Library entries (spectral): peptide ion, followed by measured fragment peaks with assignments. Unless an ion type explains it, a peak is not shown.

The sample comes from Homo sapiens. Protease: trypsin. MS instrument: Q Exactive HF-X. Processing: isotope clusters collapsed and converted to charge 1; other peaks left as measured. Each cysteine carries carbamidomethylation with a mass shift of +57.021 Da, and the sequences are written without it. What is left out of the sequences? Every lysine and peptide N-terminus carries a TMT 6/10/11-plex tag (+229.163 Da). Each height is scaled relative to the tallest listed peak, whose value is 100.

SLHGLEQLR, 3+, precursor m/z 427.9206
110.072	100 = imm(H)
430.287	59 = b2
317.203	43 = b1
230.171	38 = tag ion
567.347	34 = b3
715.412	27 = y6
175.119	27 = y1
624.368	23 = b4
402.292	21 = a2
545.305	15 = y4
158.093	9 = y1-NH3
416.263	9 = y3
143.118	8 = int GL-CO
658.390	7 = y5
289.208	7 = a1
412.277	5 = b2-H2O
171.113	5 = int GL
258.109	5 = int EQ
852.471	4 = y7
240.098	4 = int EQ-H2O
112.087	3 = imm(R-NH3)
288.204	3 = y2
866.495	3 = b6
527.295	3 = y4-H2O
102.055	3 = imm(E)
539.351	2 = a3
101.071	2 = imm(Q)
195.088	2 = int HG
698.387	2 = y6-NH3
Posterior probability: 0.99

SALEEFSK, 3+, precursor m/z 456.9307
120.081	100 = imm(F)
463.309	79 = y2
388.240	60 = b2
501.325	50 = b3
630.368	49 = b4
376.277	38 = y1
102.055	32 = imm(E)
230.171	25 = tag ion
759.411	21 = b5
610.378	18 = y3
317.203	15 = b1
360.245	14 = a2
473.330	13 = a3
602.373	11 = a4
731.416	9 = a5
241.082	5 = int EE-H2O
445.299	4 = y2-H2O
739.421	4 = y4
721.410	3 = y4-H2O
207.113	3 = int FS-CO
289.208	3 = a1
592.367	3 = y3-H2O
259.093	2 = int EE
370.230	2 = b2-H2O
232.158	2 = y2²⁺
741.399	1 = b5-H2O
235.108	1 = int FS
231.099	1 = int EE-CO
Posterior probability: 0.99

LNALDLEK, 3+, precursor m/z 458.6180
528.336	100 = b3
376.277	92 = y1
505.320	69 = y2
756.448	60 = b5
230.171	55 = tag ion
500.341	47 = a3
343.255	27 = b1
201.124	23 = int LD-CO
733.431	22 = y4
618.405	20 = y3
487.309	14 = y2-H2O
315.260	12 = a1
641.420	11 = b4
102.055	6 = imm(E)
429.303	6 = a2
244.158	6 = y2-H2O²⁺
229.119	6 = int LD
215.140	5 = int LE-CO
613.425	4 = a4
715.421	3 = y4-H2O
739.422	2 = b5-NH3
359.250	2 = y1-NH3
243.135	2 = int LE
157.134	2 = int AL-CO
624.394	2 = b4-NH3
185.129	1 = int AL
Posterior probability: 0.99

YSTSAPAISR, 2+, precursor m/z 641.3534
230.171	100 = tag ion
175.119	94 = y1
668.347	22 = b4
158.093	20 = y1-NH3
739.384	19 = b5
393.235	18 = b1
365.240	15 = a1
526.299	14 = y5-NH3
543.326	13 = y5
112.087	12 = imm(R-NH3)
245.125	12 = y2-NH3
480.266	10 = b2
282.182	9 = int PAI
262.152	8 = y2
872.452	8 = y9-NH3
581.315	7 = b3
907.474	7 = b7
721.374	6 = b5-H2O
136.076	6 = imm(Y)
889.476	6 = y9
358.210	5 = y3-NH3
Posterior probability: 0.99